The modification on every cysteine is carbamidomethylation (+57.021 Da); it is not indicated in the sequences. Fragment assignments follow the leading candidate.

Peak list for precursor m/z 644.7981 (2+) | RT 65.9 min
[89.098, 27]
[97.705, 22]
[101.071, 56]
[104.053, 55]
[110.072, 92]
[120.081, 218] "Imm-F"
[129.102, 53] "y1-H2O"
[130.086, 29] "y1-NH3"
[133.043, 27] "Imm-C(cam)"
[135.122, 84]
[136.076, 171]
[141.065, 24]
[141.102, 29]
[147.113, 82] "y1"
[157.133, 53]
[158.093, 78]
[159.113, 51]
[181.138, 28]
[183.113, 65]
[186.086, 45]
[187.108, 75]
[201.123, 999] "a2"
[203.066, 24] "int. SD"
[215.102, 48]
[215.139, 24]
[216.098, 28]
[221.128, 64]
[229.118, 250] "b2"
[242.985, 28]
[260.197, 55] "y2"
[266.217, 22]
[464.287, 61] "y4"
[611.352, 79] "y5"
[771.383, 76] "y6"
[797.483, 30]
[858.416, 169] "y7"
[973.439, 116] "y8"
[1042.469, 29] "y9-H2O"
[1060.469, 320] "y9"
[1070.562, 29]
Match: DLSDSCFGFLK (99%)
Modifications: only the fixed ones; Elemental formula: C57H85N13O19S; Monoisotopic mass: 1287.5805 Da; Precursor error: +0.9 ppm; Intensity explained: 68%; Bonds covered: 8 of 10; Protein match: Conserved oligomeric Golgi complex subunit 2 (COG2, Q14746); Protein positions: 574-584; Order taken from the database: D1-L2, G8-F9

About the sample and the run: Organism(s): Homo sapiens. Recorded for this sample: strain: HCA2-hTert; material: primary fibroblasts; genotype: ATG7 knockout; treatment: heavy SILAC labeling (13C6 Arg, 13C6 Lys); time: 6 days of labeling; medium: SILAC MEM with 15% dialyzed FBS; setting: confluent quiescent culture. MS2 fragmentation method: HCD.